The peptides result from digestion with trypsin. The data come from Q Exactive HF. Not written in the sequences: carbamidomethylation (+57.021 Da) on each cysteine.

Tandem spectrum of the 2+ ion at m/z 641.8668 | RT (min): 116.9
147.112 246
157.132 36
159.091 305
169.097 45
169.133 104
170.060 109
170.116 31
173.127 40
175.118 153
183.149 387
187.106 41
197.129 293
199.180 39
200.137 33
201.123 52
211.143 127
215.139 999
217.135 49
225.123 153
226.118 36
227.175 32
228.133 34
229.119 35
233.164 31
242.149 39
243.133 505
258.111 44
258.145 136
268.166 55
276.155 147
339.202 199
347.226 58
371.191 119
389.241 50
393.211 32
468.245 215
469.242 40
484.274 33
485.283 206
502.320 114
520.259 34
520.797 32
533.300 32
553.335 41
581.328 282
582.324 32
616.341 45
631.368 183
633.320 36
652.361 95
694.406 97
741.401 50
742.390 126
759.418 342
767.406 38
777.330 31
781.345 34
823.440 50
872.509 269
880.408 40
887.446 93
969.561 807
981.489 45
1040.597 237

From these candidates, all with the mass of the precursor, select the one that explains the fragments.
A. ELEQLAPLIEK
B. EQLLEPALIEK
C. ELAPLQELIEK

The answer is ELAPLQELIEK, option C.

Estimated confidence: 99%
Assigned peaks: 215.139 -> a2, 969.561 -> y8, 243.133 -> b2, 183.149 -> internal PL-CO, 759.418 -> y6, 581.328 -> internal PLQEL, 872.509 -> y7, 147.112 -> y1, 1040.597 -> y9, 468.245 -> internal PLQE, 485.283 -> y8(2+), 339.202 -> internal PLQ, 631.368 -> y5, 225.123 -> b2-H2O, 276.155 -> y2, 258.145 -> y2-H2O, 211.143 -> internal PL, 742.390 -> y6-NH3, 371.191 -> internal LQE, 502.320 -> y4, 694.406 -> internal PLQELI, 652.361 -> b6, 389.241 -> y3, 741.401 -> y6-H2O, 169.097 -> internal AP, 242.149 -> internal LQ, 199.180 -> internal LI-CO, 484.274 -> internal LQEL, 520.797 -> y9(2+), 227.175 -> internal LI, 393.211 -> b4-H2O